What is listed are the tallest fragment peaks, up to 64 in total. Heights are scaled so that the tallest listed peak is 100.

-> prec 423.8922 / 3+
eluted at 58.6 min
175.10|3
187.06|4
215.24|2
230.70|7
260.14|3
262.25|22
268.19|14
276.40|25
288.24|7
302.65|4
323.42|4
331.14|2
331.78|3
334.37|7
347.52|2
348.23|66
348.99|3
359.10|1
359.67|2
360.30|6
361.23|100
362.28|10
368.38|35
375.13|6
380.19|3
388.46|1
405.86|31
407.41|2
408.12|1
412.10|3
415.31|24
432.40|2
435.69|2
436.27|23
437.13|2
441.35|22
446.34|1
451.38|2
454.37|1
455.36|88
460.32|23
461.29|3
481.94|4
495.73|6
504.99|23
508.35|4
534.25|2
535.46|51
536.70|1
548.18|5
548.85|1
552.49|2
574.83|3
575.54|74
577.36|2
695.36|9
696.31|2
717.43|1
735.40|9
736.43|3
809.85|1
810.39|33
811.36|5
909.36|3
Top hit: (+304.21)-MVC(+57.02)DVVSR (99%)
Chemical formula: C46[13C]7H93N13[15N]2O16S2
Theoretical neutral mass: 1268.6542 Da
Error: +0.5 ppm
Bonds covered: 7 of 7
Precursor neutral mass: 1268.655 Da
Fragment annotation:
y1 175.10
y4^2 230.70
y2 262.25
b2^2 268.19
y5^2 288.24
b3^2 348.23
y3 361.23
y3 iso1 362.28
y6^2 368.38
b4^2 405.86
b1 436.27
b1 iso1 437.13
b5^2 455.36
y4 460.32
y4 iso1 461.29
b6^2 504.99
b2 535.46
y5 575.54
b3 695.36
b3 iso1 696.31
y6 735.40
y6 iso1 736.43
b4 810.39
b4 iso1 811.36
b5 909.36

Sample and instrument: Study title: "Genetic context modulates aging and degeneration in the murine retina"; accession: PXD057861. Sample source (organism): Mus musculus. Conditions of this sample: material: retina; mixed conditions: nine mouse strains at 4, 12 and 18 months, both sexes, plus pooled carrier channel. Protease used: trypsin. Precursors were fragmented using CID; instrument: Orbitrap Eclipse. Fragments were measured at unit resolution, so match them within 0.5 m/z.